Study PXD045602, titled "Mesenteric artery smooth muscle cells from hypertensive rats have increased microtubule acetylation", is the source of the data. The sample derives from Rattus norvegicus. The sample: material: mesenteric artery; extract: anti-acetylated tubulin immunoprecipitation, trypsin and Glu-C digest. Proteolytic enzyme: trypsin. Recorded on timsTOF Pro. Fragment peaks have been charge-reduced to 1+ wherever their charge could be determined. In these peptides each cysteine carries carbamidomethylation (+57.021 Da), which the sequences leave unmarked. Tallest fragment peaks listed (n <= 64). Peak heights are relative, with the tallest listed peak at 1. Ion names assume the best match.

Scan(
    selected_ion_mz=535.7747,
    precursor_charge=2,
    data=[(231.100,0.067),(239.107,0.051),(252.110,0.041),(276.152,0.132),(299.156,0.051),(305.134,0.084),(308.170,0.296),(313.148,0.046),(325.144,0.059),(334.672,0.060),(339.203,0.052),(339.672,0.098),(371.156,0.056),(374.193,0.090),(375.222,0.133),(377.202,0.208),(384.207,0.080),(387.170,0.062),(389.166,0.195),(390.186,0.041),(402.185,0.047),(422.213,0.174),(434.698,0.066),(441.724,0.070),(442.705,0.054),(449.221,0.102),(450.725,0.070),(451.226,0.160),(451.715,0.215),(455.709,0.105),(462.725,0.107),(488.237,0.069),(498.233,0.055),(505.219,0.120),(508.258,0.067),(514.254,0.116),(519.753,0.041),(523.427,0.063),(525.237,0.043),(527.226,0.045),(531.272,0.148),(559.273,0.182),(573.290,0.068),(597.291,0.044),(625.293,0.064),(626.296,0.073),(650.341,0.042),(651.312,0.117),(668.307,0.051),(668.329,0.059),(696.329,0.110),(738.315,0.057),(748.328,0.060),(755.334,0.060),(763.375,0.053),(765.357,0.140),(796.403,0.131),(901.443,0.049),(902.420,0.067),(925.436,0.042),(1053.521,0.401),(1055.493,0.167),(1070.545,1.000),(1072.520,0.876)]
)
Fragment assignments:
- 1070.55: prec
- 308.17: b3
- 559.27: b5
- 422.21: b4
- 375.22: y3
- 276.15: y2
- 696.33: b6
- 462.73: b8^2
- 441.72: y7-H2O^2
- 450.73: y7^2
- 763.38: y6
Match: GLHNHHVEK
Estimated probability: 99%
Mods: none; Elemental formula: C46H71N17O13; Calculated monoisotopic mass: 1069.5417 Da; Precursor mass error: -6.4 ppm; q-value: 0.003; Neutral mass: 1069.535 Da; Order taken from the database: G1-L2